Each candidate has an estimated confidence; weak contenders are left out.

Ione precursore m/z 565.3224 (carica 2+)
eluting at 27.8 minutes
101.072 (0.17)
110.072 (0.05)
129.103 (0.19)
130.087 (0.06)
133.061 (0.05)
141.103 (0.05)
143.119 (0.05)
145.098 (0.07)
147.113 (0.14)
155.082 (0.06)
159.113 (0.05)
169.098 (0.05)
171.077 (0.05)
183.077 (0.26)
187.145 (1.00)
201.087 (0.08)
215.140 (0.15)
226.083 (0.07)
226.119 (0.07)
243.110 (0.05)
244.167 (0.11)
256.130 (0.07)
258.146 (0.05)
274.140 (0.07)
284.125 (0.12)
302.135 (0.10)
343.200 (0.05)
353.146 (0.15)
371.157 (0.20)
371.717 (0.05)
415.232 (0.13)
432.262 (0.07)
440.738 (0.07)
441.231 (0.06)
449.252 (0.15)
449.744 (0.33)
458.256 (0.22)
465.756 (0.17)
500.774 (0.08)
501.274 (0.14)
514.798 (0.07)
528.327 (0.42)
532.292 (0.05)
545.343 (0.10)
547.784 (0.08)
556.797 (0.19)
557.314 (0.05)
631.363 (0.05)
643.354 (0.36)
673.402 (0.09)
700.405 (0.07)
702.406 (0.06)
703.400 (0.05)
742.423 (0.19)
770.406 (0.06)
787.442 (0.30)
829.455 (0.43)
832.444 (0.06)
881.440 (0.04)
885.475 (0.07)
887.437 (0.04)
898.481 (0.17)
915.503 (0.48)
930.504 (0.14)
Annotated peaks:
147.11: y1
432.26: y3
545.34: y4
673.40: y5
787.44: y6
915.50: y7
458.26: y7²⁺
514.80: y8²⁺
215.14: b2
343.20: b3
129.10: y1-H2O
130.09: y1-NH3
258.15: y2-H2O
415.23: y3-NH3
898.48: y7-NH3
449.25: y7-H2O²⁺
449.74: y7-NH3²⁺
187.15: a2
243.11: internal QN
101.07: imm(Q)
Candidate sequences: {"TIQNQLREK": "99%"}
Calculated monoisotopic mass: 1128.6251 Da | Explained intensity: 46% | Protein's organism: Homo sapiens

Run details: Sample from Homo sapiens. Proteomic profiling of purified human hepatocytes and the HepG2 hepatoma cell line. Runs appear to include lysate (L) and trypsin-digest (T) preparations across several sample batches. Enzyme used for proteolysis: trypsin. Fragmentation type: HCD.